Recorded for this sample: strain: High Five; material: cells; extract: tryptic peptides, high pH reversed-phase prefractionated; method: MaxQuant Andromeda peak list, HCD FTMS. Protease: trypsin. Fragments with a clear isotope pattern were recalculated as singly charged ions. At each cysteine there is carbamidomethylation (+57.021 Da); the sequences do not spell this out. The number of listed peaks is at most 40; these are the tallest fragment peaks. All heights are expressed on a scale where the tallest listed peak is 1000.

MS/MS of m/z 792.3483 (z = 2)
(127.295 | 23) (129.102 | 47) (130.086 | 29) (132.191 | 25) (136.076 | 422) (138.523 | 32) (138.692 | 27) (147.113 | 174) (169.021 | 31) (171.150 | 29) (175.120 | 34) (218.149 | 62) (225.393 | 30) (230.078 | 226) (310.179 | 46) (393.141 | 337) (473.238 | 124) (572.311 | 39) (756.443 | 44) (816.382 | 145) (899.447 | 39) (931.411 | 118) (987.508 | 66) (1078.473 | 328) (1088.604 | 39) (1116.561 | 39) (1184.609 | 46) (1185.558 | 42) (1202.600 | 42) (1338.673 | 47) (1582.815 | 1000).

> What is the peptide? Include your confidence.
NDYIFDN[Deamidated]EVYYK 0.95

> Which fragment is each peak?
136.076: imm(Y), 393.141: b3, 1078.473: y8, 230.078: b2, 147.113: y1, 816.382: y6, 473.238: y3, 931.411: y7, 129.102: y1-H2O, 310.179: y2, 572.311: y4, 130.086: y1-NH3

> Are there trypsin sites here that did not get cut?
The peptide contains none.

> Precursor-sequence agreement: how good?
The theoretical value, m/z 792.3487, yields a relative error of -0.4 ppm.

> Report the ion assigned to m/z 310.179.
The m/z 310.179 peak is y2, meaning the last 2 residues (YK), charge 1+.